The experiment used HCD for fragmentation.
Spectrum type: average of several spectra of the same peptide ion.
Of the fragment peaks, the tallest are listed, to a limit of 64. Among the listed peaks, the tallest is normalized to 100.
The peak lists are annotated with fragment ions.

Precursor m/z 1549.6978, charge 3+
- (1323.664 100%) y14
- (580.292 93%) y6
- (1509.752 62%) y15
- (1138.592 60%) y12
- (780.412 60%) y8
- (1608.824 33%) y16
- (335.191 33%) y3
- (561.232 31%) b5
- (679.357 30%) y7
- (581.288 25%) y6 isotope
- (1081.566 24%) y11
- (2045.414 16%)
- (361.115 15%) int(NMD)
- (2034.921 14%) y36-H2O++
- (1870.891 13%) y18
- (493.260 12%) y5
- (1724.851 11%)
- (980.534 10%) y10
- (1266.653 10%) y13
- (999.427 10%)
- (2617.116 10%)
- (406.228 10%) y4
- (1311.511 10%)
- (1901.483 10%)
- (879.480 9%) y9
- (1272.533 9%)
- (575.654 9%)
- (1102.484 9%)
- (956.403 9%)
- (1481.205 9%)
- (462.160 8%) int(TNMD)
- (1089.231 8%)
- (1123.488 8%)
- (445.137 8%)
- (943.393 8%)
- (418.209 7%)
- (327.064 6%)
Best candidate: VTNMDPADTATYYC(+57.02)ARDM(+15.99)IFNFYFDVWGQGTTVTVSSASTK
P(correct): 70%
Not ruled out: VTNMDP(+15.99)ADTATYYC(+57.02)ARDMIFNFYFDVWGQGTTVTVSSASTK, probability 10%; VTNM(+15.99)DPADTATYYC(+57.02)ARDMIFNFYFDVWGQGTTVTVSSASTK, probability 5%
The doubt is over which residue is modified.